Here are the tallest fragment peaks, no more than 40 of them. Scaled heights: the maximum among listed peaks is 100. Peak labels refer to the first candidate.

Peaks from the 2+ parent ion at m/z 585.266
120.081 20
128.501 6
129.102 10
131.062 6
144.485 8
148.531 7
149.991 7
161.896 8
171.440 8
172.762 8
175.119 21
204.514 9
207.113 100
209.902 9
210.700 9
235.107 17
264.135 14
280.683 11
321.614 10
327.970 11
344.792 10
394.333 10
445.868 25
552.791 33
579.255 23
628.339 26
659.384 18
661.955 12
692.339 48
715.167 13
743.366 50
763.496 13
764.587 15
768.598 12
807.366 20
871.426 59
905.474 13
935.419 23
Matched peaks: 175.119 (y1 +R), 579.255 (y4 +QEM(ox)), 692.339 (y5 +L), 807.366 (y6 +D), 935.419 (y7 +Q), 235.107 (b2 +SF), 628.339 (y5-CH4SO), 743.366 (y6-CH4SO), 871.426 (y7-CH4SO), 207.113 (a2), 120.081 (immonium F)
Assignment: SFQDLQEM(ox)R (99%)
Elemental formula: C48H76N14O18S
Monoisotopic mass: 1168.5183 Da
Matched intensity: 56%
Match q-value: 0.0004
Observed mass: 1168.517 Da
Order taken from the database: S1-F2, Q6-M8

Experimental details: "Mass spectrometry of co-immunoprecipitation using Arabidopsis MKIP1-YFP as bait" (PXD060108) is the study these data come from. Sampled organism(s): Arabidopsis thaliana. Experimental condition: strain: Col-0; extract: anti-YFP co-immunoprecipitate. Cleavage enzyme: trypsin. Acquired on Q Exactive. Note that fragments of known charge are reported as if singly charged.